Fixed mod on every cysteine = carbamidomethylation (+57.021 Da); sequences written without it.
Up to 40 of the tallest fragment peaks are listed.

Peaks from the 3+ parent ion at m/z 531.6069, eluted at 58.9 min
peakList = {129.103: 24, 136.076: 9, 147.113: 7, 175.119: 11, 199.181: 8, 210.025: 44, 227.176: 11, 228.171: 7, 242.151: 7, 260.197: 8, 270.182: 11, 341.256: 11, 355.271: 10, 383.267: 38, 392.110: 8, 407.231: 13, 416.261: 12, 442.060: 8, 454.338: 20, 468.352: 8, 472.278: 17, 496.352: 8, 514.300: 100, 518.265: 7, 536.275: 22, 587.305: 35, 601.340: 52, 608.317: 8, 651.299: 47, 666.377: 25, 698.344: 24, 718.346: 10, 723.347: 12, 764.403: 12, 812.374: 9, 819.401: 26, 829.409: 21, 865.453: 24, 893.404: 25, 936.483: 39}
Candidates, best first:
#1 DNDALKATYGQLQR - 90%
Matched intensity: 24% | Neutral mass: 1591.799 Da | Residues the ladder does not order: D1-K6, G10-Q11, L12-Q13
Ions assigned:
* 136.076 = imm. Y
* 175.119 = y1
* 416.261 = y3
* 601.340 = y5
* 764.403 = y6
* 812.374 = b8-NH3
* 829.409 = b8
* 865.453 = y7
* 936.483 = y8

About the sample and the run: Source organism: Chlamydomonas reinhardtii. Sample conditions: material: isolated lipid droplets; treatment: nitrogen starvation; genotype: abhd1-2 knockout. The peptides result from digestion with trypsin. Run on Q Exactive HF.